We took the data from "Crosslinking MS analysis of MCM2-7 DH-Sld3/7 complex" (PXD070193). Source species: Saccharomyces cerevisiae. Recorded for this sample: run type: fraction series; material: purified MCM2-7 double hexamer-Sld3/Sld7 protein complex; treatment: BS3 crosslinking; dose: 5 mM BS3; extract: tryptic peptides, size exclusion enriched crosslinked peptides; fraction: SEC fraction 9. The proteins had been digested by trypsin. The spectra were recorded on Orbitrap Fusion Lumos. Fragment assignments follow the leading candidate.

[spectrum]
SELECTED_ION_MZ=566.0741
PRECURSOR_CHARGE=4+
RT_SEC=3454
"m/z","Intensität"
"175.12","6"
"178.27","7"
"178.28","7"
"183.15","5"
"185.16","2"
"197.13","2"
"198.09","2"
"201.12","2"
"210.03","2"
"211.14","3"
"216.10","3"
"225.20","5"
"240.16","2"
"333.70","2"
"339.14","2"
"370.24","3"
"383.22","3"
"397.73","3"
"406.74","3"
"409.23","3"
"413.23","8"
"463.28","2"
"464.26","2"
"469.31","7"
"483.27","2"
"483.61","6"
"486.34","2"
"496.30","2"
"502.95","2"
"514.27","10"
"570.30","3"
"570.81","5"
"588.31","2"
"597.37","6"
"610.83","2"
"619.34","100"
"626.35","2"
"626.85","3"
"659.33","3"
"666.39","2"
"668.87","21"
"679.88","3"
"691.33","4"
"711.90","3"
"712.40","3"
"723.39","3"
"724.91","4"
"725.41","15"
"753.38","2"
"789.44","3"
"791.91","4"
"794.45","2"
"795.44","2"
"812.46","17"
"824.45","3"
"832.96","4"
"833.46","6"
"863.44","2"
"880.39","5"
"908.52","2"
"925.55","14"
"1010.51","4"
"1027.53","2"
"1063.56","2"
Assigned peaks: 175.12 -> y1 | 1027.53 -> y8 | 514.27 -> y8++ | 570.81 -> y9++ | 619.34 -> y10++ | 413.23 -> y10+++ | 668.87 -> y11++ | 725.41 -> y12++ | 789.44 -> y13++ | 832.96 -> y14++ | 370.24 -> b3 | 469.31 -> b4 | 597.37 -> b5 | 812.46 -> b7 | 406.74 -> b7++ | 925.55 -> b8 | 463.28 -> b8++ | 863.44 -> y7-NH3 | 1010.51 -> y8-NH3 | 610.83 -> y10-NH3++ | 824.45 -> y14-NH3++ | 666.39 -> b6-H2O | 333.70 -> b6-H2O++ | 794.45 -> b7-H2O | 795.44 -> b7-NH3 | 397.73 -> b7-H2O++ | 908.52 -> b8-NH3 | 183.15 -> int. PI-CO | 197.13 -> int. VP | 198.09 -> int. QS-H2O | 211.14 -> int. PI | 216.10 -> int. QS | 833.46 -> y14++ isotope
Interpretation: KQLVQSQIVPIFGYSELRR (near certain, 99%)
Mods: none
Chemical formula: C103H169N29O28
Theoretical neutral mass: 2260.2692 Da
Share of listed intensity explained: 74%
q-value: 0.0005
Source protein: Cell division control protein 45 (CDC45, Q08032)
Location: 51-69
Species: Saccharomyces cerevisiae
Neutral mass: 2260.267 Da